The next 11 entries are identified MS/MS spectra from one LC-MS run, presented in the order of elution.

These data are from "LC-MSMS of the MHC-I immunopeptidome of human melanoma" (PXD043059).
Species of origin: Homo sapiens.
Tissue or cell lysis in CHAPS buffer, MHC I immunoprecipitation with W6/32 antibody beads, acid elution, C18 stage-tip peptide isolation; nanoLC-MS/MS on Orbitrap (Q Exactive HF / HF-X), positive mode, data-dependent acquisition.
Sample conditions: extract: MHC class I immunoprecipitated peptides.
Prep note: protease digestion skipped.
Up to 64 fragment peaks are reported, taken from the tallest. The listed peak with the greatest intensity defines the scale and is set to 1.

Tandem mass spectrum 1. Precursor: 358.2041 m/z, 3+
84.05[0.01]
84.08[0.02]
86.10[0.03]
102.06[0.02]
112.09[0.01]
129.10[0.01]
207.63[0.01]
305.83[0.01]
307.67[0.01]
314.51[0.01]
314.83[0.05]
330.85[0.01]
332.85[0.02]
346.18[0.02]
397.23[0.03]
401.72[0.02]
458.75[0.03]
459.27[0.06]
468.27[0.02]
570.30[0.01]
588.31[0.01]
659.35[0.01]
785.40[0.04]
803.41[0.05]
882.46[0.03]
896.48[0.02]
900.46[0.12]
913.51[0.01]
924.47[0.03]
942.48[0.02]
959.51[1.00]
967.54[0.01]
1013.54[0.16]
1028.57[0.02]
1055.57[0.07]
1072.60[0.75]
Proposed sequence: RTRAEGNRL, 90%
Ion assignments: 459.27 is y(4), 588.31 is y(5), 659.35 is y(6), 458.75 is y(8)++, 207.63 is b(3)++, 307.67 is b(5)++, 785.40 is b(7), 570.30 is y(5)-H2O, 397.23 is b(3)-NH3, 468.27 is b(4)-NH3, 924.47 is b(8)-NH3, 1072.60 is parent, 84.05 is imm. E-H2O, 86.10 is imm. L/I, 102.06 is imm. E, 112.09 is imm. R-NH3

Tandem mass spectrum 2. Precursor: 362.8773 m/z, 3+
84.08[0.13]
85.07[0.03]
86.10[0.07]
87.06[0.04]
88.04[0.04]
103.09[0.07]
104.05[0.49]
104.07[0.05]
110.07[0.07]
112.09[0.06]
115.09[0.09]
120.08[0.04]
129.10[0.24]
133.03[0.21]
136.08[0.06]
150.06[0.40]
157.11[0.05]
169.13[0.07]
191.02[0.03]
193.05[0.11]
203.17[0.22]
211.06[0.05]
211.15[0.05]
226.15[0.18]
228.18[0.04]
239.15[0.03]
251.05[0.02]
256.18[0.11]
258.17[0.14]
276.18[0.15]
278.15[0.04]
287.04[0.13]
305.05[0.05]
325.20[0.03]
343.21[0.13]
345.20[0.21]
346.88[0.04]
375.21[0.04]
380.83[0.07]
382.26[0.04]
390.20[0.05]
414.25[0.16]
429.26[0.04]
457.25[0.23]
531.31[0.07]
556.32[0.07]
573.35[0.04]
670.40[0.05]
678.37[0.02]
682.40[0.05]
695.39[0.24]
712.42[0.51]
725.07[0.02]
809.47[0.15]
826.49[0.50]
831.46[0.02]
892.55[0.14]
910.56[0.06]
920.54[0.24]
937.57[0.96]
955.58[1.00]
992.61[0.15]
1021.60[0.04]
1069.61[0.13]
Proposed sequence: RVSNVRPKM, 99%
Ion assignments: 150.06 is y(1), 278.15 is y(2), 375.21 is y(3), 531.31 is y(4), 256.18 is b(2), 343.21 is b(3), 457.25 is b(4), 556.32 is b(5), 712.42 is b(6), 809.47 is b(7), 937.57 is b(8), 239.15 is b(2)-NH3, 120.08 is b(2)-NH3++, 325.20 is b(3)-H2O, 695.39 is b(6)-NH3, 920.54 is b(8)-NH3, 228.18 is a(2), 429.26 is a(4), 226.15 is int PK, 382.26 is int RPK, 84.08 is imm. K-NH3, 87.06 is imm. N, 104.05 is imm. M, 112.09 is imm. R-NH3

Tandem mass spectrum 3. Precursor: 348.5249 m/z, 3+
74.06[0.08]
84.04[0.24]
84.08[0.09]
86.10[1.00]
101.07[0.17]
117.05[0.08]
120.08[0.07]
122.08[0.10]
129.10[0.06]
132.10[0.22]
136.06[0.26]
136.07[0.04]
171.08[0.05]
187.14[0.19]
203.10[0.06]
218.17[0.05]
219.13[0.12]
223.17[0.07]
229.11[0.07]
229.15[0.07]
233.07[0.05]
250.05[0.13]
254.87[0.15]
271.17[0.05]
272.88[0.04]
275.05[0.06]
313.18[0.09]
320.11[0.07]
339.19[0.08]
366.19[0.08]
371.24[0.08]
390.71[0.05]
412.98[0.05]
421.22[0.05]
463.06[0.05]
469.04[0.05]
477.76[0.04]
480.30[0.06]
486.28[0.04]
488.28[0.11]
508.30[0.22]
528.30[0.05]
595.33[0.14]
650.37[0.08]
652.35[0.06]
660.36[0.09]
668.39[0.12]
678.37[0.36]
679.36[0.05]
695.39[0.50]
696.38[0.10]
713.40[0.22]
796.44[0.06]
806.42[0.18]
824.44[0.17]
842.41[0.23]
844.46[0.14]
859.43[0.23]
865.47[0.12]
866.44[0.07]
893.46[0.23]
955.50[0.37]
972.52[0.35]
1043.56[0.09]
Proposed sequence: AQRAEAERL, 95%
Ion assignments: 132.10 is y(1), 488.28 is y(4), 844.46 is y(7), 972.52 is y(8), 955.50 is y(8)-NH3, 477.76 is y(8)-H2O++, 1043.56 is parent, 84.04 is imm. E-H2O, 86.10 is imm. L/I, 101.07 is imm. Q

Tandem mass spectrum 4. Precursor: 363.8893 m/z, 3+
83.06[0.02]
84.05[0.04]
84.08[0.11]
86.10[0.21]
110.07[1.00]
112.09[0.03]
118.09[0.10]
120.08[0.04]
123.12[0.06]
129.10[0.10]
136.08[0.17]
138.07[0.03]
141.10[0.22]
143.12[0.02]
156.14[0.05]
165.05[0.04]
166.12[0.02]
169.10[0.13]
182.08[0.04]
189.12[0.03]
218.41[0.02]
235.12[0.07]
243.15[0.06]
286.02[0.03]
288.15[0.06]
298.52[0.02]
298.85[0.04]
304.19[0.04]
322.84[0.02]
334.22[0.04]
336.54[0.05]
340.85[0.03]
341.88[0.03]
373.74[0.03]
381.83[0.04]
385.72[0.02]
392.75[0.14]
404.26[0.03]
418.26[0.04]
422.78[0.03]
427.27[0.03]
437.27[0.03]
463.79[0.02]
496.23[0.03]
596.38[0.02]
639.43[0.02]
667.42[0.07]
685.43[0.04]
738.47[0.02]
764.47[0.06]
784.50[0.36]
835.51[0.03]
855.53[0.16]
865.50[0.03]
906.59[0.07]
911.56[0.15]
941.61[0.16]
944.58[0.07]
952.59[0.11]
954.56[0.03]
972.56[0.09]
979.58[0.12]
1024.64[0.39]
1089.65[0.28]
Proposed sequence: HPAPTRKIAV, 99%
Ion assignments: 118.09 is y(1), 189.12 is y(2), 784.50 is y(7), 392.75 is y(7)++, 855.53 is y(8), 952.59 is y(9), 235.12 is b(2), 972.56 is b(9), 288.15 is b(3)-H2O, 385.72 is b(7)-H2O++, 954.56 is b(9)-H2O, 944.58 is a(9), 1089.65 is parent, 141.10 is int PA-CO, 169.10 is int PA, 596.38 is int PTRKI, 667.42 is int PTRKIA, 84.08 is imm. K-NH3, 86.10 is imm. L/I, 110.07 is imm. H, 112.09 is imm. R-NH3

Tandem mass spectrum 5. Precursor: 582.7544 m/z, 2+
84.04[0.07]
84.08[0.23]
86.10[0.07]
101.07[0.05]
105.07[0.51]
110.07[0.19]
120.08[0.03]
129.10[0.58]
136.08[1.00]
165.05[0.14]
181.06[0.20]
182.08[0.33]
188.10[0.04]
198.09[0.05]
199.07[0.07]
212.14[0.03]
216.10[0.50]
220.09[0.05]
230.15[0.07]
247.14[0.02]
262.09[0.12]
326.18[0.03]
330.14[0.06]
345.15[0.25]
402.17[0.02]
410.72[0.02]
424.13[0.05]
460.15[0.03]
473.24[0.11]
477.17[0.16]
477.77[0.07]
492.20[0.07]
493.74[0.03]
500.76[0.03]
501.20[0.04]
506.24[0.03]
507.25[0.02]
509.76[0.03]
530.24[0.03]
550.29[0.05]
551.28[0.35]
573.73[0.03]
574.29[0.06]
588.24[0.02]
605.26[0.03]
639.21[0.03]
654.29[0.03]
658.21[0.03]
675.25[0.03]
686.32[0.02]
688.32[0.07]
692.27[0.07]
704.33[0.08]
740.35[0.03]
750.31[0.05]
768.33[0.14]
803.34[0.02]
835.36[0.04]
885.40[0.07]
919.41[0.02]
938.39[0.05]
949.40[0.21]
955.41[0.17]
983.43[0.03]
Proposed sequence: SQNM(ox)NTKYY, 99%
Ion assignments: 182.08 is y(1), 345.15 is y(2), 473.24 is y(3), 574.29 is y(4), 835.36 is y(6), 949.40 is y(7), 216.10 is b(2), 330.14 is b(3), 477.17 is b(4), 692.27 is b(6), 983.43 is b(8), 530.24 is y(8)-H2O++, 198.09 is b(2)-H2O, 199.07 is b(2)-NH3, 460.15 is b(4)-NH3, 803.34 is b(7)-NH3, 402.17 is b(7)-NH3++, 188.10 is a(2), 212.14 is int TK-H2O, 230.15 is int TK, 262.09 is int NM(ox), 507.25 is int NTKY, 84.04 is imm. Q-NH3, 84.08 is imm. K-NH3, 101.07 is imm. Q, 136.08 is imm. Y

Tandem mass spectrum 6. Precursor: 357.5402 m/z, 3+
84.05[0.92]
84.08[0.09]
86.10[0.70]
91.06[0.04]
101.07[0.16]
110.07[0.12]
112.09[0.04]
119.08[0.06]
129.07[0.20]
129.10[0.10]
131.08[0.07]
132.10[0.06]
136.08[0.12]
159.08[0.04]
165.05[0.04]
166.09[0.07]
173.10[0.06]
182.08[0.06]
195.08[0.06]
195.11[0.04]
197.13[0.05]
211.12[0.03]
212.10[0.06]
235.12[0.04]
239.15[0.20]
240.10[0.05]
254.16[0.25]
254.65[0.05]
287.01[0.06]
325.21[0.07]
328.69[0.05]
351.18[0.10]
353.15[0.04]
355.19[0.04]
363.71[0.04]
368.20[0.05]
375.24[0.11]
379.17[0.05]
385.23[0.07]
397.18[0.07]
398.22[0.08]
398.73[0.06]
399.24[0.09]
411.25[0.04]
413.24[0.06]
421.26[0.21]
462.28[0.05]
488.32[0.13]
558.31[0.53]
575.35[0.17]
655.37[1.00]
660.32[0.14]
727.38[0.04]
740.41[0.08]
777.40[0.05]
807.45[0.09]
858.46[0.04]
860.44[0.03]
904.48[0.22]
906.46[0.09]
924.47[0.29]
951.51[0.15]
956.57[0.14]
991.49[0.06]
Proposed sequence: RPNQSLRSI, 99%
Ion assignments: 132.10 is y(1), 375.24 is y(3), 488.32 is y(4), 575.35 is y(5), 254.16 is b(2), 368.20 is b(3), 84.05 is imm. Q-NH3, 86.10 is imm. L/I, 101.07 is imm. Q, 112.09 is imm. R-NH3
Probably mixed in: QQGTPHRVF (3+), giving 166.09 is y(1), 421.26 is y(3), 558.31 is y(4), 655.37 is y(5), 904.48 is b(8)

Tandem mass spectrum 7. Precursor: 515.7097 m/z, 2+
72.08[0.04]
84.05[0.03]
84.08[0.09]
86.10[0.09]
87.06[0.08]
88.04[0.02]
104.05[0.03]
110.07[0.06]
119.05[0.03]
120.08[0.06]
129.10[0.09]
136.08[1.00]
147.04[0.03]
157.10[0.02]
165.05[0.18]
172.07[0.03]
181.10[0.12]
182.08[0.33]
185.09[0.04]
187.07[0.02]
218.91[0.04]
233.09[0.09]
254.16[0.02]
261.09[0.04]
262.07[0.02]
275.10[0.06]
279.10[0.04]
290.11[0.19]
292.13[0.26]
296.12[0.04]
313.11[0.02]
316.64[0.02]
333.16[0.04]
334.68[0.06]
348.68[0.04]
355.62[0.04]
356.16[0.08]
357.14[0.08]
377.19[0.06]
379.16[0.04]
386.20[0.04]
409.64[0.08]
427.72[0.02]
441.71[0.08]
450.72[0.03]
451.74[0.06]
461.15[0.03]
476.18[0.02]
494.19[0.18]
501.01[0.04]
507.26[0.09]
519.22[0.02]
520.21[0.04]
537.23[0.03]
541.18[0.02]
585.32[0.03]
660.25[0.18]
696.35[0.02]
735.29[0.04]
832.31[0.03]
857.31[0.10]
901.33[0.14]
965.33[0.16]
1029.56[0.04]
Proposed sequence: YQSDPSGNY, 99%
Ion assignments: 182.08 is y(1), 296.12 is y(2), 537.23 is y(5), 292.13 is b(2), 379.16 is b(3), 494.19 is b(4), 735.29 is b(7), 279.10 is y(2)-NH3, 519.22 is y(5)-H2O, 520.21 is y(5)-NH3, 275.10 is b(2)-NH3, 476.18 is b(4)-H2O, 832.31 is b(8)-NH3, 157.10 is int PS-CO, 172.07 is int GN, 185.09 is int PS, 357.14 is int DPSG, 84.05 is imm. Q-NH3, 87.06 is imm. N, 88.04 is imm. D, 136.08 is imm. Y

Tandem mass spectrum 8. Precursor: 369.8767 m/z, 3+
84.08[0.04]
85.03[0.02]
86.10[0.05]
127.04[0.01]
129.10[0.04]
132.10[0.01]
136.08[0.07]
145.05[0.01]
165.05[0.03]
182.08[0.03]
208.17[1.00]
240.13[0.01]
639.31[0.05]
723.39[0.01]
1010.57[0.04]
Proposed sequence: KQIVDRVSY, 90%
Ion assignments: 182.08 is y(1), 639.31 is y(5), 240.13 is b(2)-NH3, 84.08 is imm. K-NH3, 86.10 is imm. L/I, 136.08 is imm. Y

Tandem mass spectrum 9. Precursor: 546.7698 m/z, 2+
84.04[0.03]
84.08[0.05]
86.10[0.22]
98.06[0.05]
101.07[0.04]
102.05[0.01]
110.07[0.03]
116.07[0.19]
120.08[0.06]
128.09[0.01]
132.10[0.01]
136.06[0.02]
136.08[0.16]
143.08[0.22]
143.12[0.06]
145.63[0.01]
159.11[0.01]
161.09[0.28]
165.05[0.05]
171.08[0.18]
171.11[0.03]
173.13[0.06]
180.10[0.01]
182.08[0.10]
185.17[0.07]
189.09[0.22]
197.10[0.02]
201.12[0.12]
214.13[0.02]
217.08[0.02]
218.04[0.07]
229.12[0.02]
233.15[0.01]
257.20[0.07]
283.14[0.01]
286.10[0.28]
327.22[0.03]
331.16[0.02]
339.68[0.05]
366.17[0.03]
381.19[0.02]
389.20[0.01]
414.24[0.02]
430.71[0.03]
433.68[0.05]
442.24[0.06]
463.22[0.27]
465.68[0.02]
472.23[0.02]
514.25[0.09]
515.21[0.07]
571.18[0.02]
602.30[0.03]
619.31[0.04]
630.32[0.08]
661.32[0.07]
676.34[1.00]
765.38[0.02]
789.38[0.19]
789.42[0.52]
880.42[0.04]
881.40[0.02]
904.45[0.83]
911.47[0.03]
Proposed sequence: TSPRTSPSPY, 95%
Ion assignments: 182.08 is y(1), 366.17 is y(3), 463.22 is y(4), 904.45 is y(8), 189.09 is b(2), 442.24 is b(4), 630.32 is b(6), 171.08 is b(2)-H2O, 161.09 is a(2), 414.24 is a(4), 136.08 is imm. Y

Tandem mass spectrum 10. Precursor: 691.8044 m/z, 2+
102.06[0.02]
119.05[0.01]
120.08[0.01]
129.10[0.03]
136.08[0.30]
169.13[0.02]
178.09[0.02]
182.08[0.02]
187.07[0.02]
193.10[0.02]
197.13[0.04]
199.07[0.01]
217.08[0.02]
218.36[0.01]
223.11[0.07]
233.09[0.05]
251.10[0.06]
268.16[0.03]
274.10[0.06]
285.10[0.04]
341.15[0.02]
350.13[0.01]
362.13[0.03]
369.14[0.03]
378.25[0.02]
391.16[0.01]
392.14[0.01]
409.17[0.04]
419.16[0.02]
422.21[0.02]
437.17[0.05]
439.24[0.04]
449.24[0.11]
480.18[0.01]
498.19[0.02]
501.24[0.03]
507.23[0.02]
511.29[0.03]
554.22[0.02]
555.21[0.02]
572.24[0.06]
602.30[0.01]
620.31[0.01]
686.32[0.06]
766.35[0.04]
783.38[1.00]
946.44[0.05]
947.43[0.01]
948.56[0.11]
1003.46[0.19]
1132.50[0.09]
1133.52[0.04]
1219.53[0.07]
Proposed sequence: YSEGYPGQRYY, 99%
Ion assignments: 182.08 is y(1), 501.24 is y(3), 686.32 is y(5), 783.38 is y(6), 946.44 is y(7), 1003.46 is y(8), 1132.50 is y(9), 1219.53 is y(10), 251.10 is b(2), 437.17 is b(4), 766.35 is y(6)-NH3, 233.09 is b(2)-H2O, 362.13 is b(3)-H2O, 419.16 is b(4)-H2O, 223.11 is a(2), 409.17 is a(4), 187.07 is int EG, 199.07 is int SE-H2O, 217.08 is int SE, 274.10 is int SEG, 350.13 is int EGY, 439.24 is int PGQR, 602.30 is int PGQRY, 102.06 is imm. E, 136.08 is imm. Y

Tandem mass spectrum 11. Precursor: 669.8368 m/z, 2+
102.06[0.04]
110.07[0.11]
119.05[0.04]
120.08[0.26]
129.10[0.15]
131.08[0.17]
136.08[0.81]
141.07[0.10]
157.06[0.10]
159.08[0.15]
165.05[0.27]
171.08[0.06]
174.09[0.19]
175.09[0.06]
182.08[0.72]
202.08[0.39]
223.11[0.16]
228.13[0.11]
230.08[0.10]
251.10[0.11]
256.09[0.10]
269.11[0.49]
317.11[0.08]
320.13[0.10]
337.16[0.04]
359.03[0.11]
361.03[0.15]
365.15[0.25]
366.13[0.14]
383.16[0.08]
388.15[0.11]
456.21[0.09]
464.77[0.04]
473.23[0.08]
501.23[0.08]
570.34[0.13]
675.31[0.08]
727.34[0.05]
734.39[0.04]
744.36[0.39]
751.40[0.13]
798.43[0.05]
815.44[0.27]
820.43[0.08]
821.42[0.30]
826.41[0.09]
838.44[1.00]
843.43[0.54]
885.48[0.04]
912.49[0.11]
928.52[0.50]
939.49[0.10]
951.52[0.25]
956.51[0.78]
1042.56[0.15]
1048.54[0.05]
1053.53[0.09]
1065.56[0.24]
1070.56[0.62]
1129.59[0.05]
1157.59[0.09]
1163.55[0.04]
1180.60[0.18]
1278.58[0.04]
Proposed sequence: ASDNLSRVINSY, 99%
Ion assignments: 182.08 is y(1), 269.11 is y(2), 383.16 is y(3), 751.40 is y(6), 838.44 is y(7), 951.52 is y(8), 1065.56 is y(9), 1180.60 is y(10), 159.08 is b(2), 388.15 is b(4), 501.23 is b(5), 744.36 is b(7), 843.43 is b(8), 956.51 is b(9), 1070.56 is b(10), 1157.59 is b(11), 251.10 is y(2)-H2O, 365.15 is y(3)-H2O, 366.13 is y(3)-NH3, 734.39 is y(6)-NH3, 820.43 is y(7)-H2O, 821.42 is y(7)-NH3, 1048.54 is y(9)-NH3, 1163.55 is y(10)-NH3, 141.07 is b(2)-H2O, 256.09 is b(3)-H2O, 727.34 is b(7)-NH3, 826.41 is b(8)-NH3, 939.49 is b(9)-NH3, 1053.53 is b(10)-NH3, 131.08 is a(2), 473.23 is a(5), 815.44 is a(8), 928.52 is a(9), 1042.56 is a(10), 1129.59 is a(11), 174.09 is int NS-CO, 202.08 is int NS, 228.13 is int NL, 230.08 is int DN, 317.11 is int SDN, 136.08 is imm. Y